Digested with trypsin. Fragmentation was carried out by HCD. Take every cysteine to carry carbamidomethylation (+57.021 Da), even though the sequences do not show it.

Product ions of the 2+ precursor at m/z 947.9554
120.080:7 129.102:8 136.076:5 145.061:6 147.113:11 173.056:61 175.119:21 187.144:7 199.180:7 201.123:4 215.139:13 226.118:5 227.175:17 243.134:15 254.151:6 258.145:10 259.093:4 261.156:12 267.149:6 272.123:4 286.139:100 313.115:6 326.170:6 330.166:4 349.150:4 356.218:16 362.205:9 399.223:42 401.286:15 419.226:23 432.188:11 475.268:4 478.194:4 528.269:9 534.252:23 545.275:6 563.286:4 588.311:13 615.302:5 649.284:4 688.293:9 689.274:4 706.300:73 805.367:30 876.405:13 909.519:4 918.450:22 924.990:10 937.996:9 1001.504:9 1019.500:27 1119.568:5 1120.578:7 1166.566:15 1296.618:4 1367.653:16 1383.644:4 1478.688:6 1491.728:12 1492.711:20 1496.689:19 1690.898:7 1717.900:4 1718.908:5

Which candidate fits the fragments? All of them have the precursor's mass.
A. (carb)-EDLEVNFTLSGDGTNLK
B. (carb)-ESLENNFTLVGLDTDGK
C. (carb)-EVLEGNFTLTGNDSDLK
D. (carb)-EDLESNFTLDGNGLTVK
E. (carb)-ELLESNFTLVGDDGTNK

(carb)-ELLESNFTLVGDDGTNK, labeled E.

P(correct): 99%
Assigned peaks:
286.139: b2
706.300: y7
173.056: b1
399.223: b3
805.367: y8
1019.500: y10
419.226: y4
534.252: y5
918.450: y9
1496.689: y14
227.175: int(LL)
1367.653: y13
356.218: int(LLE)
1166.566: y11
243.134: int(LE)
215.139: int(TL)
876.405: b7
261.156: y2
147.113: y1
258.145: a2
528.269: b4
362.205: y3
1001.504: y10-H2O
688.293: y7-H2O
129.102: y1-H2O
187.144: int(TL-CO)
199.180: int(LL-CO)
120.080: F immonium
1478.688: y14-H2O
145.061: a1
615.302: b5
649.284: y6
478.194: int(ESNF)
349.150: int(SNF)
272.123: int(VGD)
330.166: int(LES)
689.274: y7-NH3